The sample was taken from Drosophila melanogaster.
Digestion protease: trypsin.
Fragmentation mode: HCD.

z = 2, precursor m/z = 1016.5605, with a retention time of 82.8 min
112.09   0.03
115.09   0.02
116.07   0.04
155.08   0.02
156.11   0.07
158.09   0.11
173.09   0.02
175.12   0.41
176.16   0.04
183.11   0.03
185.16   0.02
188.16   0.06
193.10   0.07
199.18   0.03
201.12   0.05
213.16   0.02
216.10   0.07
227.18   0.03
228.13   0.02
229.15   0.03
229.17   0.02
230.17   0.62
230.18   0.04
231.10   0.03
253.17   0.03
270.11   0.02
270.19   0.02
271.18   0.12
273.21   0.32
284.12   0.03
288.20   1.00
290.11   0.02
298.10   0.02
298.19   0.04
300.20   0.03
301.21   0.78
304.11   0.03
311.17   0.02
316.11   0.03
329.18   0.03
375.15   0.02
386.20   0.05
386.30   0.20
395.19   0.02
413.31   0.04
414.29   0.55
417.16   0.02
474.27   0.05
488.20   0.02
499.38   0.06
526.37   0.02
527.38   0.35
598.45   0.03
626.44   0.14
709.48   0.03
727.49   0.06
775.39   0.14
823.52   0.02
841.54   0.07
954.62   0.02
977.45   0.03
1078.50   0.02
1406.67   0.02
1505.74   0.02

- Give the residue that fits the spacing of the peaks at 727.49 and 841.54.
  Observed 114.05, residue mass 114.04, matched to asparagine (N).

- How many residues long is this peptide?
  Number of residues: 17.

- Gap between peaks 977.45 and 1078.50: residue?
  Gap: 101.05 | Match: threonine (T) | Residue mass: 101.05

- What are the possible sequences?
  [+229.1629]-AILVTNLTSDATEADLR, 0.99

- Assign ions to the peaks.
  175.12 y1, 288.20 y2, 474.27 y4, 775.39 y7, 977.45 y9, 1078.50 y10, 1406.67 y13, 1505.74 y14, 301.21 b1, 414.29 b2, 527.38 b3, 626.44 b4, 727.49 b5, 841.54 b6, 954.62 b7, 158.09 y1-NH3, 270.19 y2-H2O, 271.18 y2-NH3, 386.20 y3-NH3, 709.48 b5-H2O, 823.52 b6-H2O, 273.21 a1, 386.30 a2, 499.38 a3, 598.45 a4, 155.08 internal AT-H2O, 173.09 internal AT, 183.11 internal VT-H2O, 185.16 internal LV-CO, 199.18 internal IL-CO, 201.12 internal VT, 213.16 internal LV, 216.10 internal TN, 227.18 internal IL, 228.13 internal NL, 231.10 internal TE, 298.10 internal EAD-H2O, 304.11 internal TSD, 311.17 internal TNL-H2O, 316.11 internal EAD, 329.18 internal TNL, 375.15 internal TSDA, 417.16 internal DATE, 112.09 imm. R-NH3, 230.17 whole tag

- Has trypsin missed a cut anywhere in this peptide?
  None.